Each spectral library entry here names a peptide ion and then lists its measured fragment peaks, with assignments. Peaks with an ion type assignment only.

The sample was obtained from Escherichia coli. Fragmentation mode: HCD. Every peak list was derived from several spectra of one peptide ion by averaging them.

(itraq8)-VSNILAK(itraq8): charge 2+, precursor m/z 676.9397
305.211 435 "intact tag" / 315.167 96 "internal SNI" / 376.286 214 "a1" / 404.281 999 "b1" / 451.318 610 "y1" / 473.303 86 "b2-H2O" / 491.314 157 "b2" / 522.356 427 "y2"
577.362 51 "a3" / 587.348 104 "b3-H2O" / 605.357 679 "b3" / 635.441 297 "y3" / 668.430 57 "precursor-NH3^2+" / 690.445 187 "a4" / 718.443 457 "b4" / 748.529 96 "y4"
831.528 332 "b5" / 862.578 73 "y5" / 902.567 221 "b6" / 949.601 390 "y6"
Conf.: 99%

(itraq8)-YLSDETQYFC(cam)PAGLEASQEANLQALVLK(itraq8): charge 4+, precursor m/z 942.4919
101.072 173 "Q immonium" / 102.056 116 "E immonium" / 133.044 232 "C(cam) immonium" / 136.077 999 "Y immonium" / 141.103 142 "internal PA-CO" / 169.098 130 "internal PA" / 171.114 56 "internal GL" / 200.104 51 "internal QA"
212.104 48 "internal TQ-H2O" / 216.100 65 "internal SQ" / 226.120 241 "internal PAG" / 230.115 97 "internal TQ" / 242.151 63 "internal LQ" / 305.212 150 "intact tag" / 308.109 50 "internal FC(cam)" / 313.188 59 "internal LQA"
329.127 99 "internal C(cam)PA" / 339.205 96 "internal PAGL" / 451.318 704 "y1" / 468.280 270 "b1" / 564.403 603 "y2" / 581.362 209 "b2" / 663.472 318 "y3" / 668.397 86 "b3"
776.557 192 "y4" / 783.422 193 "b4" / 847.595 224 "y5" / 912.465 212 "b5" / 975.654 122 "y6" / 995.503 91 "b6-H2O" / 1013.511 150 "b6" / 1113.579 52 "a7"
1123.559 94 "b7-H2O" / 1141.573 495 "b7" / 1304.637 225 "b8" / 1451.710 156 "b9" / 1611.736 84 "b10"
Conf.: 99%

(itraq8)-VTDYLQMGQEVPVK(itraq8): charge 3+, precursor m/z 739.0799
101.072 262 "Q immonium" / 102.056 59 "E immonium" / 104.054 296 "M immonium" / 136.076 286 "Y immonium" / 169.134 192 "internal VP-CO" / 186.088 227 "internal GQ" / 189.070 50 "internal MG" / 197.129 69 "internal VP"
240.099 47 "internal QE-H2O" / 242.151 70 "internal LQ" / 258.110 123 "internal QE" / 305.211 155 "intact tag" / 315.131 125 "internal GQE" / 317.129 146 "internal QMG" / 324.223 177 "y3^2+" / 404.280 304 "b1"
446.173 55 "internal MGQE" / 451.318 591 "y1" / 505.330 65 "b2" / 550.387 133 "y2" / 620.356 431 "b3" / 647.440 999 "y3" / 746.508 112 "y4" / 755.426 66 "a4"
783.420 490 "b4" / 896.504 318 "b5" / 1024.564 454 "b6" / 1155.606 85 "b7" / 1212.625 67 "b8"
Conf.: 99%